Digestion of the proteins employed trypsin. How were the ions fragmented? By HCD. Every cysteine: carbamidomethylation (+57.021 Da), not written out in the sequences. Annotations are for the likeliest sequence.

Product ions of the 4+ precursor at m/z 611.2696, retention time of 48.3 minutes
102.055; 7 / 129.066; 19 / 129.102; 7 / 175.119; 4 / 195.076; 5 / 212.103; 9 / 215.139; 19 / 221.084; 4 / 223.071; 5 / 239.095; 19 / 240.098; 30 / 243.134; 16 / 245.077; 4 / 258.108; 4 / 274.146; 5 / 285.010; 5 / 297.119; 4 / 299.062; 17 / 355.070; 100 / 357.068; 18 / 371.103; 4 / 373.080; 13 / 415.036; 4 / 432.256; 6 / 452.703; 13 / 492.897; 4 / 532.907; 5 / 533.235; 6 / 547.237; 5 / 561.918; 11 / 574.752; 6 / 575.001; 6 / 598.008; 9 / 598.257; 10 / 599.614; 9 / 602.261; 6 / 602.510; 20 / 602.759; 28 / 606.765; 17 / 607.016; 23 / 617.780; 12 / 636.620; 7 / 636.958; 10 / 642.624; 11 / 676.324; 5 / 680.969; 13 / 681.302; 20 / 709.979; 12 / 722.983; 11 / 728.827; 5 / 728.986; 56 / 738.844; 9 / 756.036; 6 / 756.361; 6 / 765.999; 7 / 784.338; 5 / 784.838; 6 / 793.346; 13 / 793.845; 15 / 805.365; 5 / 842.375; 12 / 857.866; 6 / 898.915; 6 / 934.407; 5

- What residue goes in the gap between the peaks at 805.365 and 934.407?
  The step is 129.042; glutamate (E) has residue mass 129.043 and matches it.

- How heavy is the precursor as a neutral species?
  That works out to 2441.049 Da: (m/z − 1.00728) × 4.

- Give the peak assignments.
  728.986 is y18+++, 240.098 is b2-H2O, 607.016 is parent-NH3++++, 681.302 is y16+++ 13C, 606.765 is parent-H2O++++, 680.969 is y16+++, 709.979 is y17+++, 842.375 is y13++, 642.624 is y15+++, 561.918 is y13+++, 599.614 is y14+++, 102.055 is a1, 432.256 is y3, 533.235 is y8++, 898.915 is y14++, 805.365 is y6, 532.907 is y12+++, 274.146 is y4++, 934.407 is y7, 676.324 is y5, 297.119 is b3-H2O, 258.108 is b2, 175.119 is y1

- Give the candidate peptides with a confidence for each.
  1. EQGSDEISHHEKMEEEDKER [confident]

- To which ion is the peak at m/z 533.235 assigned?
  m/z 533.235 is labelled y8++, which refers to the last 8 residues (MEEEDKER), charge 2+.

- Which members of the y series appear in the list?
  y1, y3, y4, y5, y6, y7, y8, y12, y13, y14, y15, y16, y17 and y18.

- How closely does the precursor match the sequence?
  Against the calculated m/z of 611.2673, the error is +3.8 ppm.